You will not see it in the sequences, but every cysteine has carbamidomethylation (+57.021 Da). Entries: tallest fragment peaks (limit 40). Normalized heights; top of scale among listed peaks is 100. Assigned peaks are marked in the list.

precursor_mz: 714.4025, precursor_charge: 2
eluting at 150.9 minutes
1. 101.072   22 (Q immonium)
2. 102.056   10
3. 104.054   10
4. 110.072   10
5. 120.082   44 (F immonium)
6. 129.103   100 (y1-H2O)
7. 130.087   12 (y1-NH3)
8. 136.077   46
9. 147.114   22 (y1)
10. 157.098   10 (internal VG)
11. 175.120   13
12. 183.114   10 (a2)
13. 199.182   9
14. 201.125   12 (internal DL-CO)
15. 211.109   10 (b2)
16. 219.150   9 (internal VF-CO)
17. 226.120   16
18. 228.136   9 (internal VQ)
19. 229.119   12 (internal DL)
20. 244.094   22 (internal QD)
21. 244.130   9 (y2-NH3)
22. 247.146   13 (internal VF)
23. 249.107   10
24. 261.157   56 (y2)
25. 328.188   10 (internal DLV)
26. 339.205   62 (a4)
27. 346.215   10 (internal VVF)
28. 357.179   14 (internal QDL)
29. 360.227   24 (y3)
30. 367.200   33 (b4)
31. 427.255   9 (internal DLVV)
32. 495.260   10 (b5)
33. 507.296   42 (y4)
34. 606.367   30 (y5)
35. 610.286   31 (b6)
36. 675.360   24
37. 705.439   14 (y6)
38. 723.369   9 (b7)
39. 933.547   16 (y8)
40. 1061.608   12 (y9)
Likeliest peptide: [-17.0265]-QVGVQDLVVFVNK (confidence 99%)
Modified residues: cyclisation to pyroglutamate on the N-terminus
Elemental formula: C66H106N16O19
Theoretical neutral mass: 1426.7820 Da
Matched intensity: 82%
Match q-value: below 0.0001
Protein: Elongation factor Tu (TUF1, Q5ABC3)
Location: 149-161

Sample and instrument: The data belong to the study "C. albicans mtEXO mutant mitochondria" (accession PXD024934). Sample from Candida albicans. Proteolysis: trypsin. Note that the data were acquired on LTQ Orbitrap Elite with HCD fragmentation.